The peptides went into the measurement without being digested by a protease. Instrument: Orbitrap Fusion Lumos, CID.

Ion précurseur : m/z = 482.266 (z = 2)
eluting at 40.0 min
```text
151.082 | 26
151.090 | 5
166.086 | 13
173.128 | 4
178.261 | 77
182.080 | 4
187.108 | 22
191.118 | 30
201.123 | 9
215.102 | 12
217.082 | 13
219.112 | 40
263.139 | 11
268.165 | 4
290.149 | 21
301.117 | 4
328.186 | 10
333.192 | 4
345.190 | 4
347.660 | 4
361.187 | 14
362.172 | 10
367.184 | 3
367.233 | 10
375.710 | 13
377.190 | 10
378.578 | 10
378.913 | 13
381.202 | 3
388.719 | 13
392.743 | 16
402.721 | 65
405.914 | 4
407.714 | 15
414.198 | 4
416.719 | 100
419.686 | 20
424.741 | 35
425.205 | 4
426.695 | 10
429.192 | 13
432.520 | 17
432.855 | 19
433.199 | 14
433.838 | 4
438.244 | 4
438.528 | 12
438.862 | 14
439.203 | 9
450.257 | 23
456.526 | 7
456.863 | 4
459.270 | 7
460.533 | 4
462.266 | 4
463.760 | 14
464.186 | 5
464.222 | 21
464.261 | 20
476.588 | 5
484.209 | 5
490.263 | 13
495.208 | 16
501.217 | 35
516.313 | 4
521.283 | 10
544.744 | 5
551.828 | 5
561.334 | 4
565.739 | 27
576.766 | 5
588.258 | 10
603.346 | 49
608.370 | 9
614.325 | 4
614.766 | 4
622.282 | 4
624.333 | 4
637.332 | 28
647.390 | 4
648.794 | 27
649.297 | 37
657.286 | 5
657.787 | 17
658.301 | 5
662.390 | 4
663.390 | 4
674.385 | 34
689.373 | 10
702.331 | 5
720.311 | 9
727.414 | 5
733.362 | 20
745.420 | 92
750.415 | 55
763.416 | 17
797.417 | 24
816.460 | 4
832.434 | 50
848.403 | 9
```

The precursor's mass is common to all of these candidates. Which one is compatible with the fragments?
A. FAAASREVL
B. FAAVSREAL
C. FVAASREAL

A, FAAASREVL. b and y ions matched: 12 for A, 8 for B and 4 for C.

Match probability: 99%
Fragment ions: {"b8++": 416.719, "y7+": 745.420, "b8+": 832.434, "y5+": 603.346, "b2+": 219.112, "y6+": 674.385, "a2+": 191.118, "b3+": 290.149, "b7+": 733.362, "b8-H2O++": 407.714, "b4+": 361.187, "y7-H2O+": 727.414, "y4+": 516.313, "a4+": 333.192, "y8+": 816.460, "b7++": 367.184}